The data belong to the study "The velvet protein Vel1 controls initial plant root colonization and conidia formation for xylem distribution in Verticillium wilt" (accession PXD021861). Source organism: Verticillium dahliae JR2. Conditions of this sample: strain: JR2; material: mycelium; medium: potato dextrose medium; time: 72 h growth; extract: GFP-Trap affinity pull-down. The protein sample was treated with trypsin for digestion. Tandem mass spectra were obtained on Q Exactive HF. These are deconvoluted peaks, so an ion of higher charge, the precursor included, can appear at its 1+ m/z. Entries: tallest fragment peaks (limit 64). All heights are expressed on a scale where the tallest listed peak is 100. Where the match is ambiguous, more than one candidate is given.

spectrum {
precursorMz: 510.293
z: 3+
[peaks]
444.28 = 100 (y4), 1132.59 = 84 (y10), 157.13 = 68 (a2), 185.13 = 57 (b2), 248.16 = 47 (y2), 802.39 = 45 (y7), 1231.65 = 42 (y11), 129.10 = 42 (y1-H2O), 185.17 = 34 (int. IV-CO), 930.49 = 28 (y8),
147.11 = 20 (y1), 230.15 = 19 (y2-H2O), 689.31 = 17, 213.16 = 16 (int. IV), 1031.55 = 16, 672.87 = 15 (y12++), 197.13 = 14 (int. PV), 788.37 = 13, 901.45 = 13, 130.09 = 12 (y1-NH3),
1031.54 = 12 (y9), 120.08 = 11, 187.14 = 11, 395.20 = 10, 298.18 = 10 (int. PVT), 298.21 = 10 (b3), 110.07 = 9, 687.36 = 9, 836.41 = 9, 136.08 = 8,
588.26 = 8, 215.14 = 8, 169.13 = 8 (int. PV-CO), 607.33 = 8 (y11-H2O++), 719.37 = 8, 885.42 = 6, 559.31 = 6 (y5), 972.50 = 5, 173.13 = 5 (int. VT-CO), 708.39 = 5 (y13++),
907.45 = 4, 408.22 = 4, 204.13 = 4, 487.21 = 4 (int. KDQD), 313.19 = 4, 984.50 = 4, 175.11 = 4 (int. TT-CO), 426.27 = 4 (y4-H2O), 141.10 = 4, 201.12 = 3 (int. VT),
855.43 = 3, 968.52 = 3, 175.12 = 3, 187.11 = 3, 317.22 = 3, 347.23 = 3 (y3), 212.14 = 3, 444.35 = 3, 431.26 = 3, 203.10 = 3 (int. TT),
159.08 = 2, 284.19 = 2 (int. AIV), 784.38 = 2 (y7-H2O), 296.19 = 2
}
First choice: LAIVTTKDQDPVTK - secure, 99%
Modifications: none; Molecular formula: C67H117N17O23; Monoisotopic mass: 1527.8508 Da; Matched intensity: 78%; Bond coverage: 12 of 13; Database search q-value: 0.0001; From protein: Superoxide dismutase (BJF96_g6510, A0A2J8FSM9); Species: Verticillium dahliae; Precursor neutral mass: 1527.857 Da; Order not shown by the fragments: D8-Q9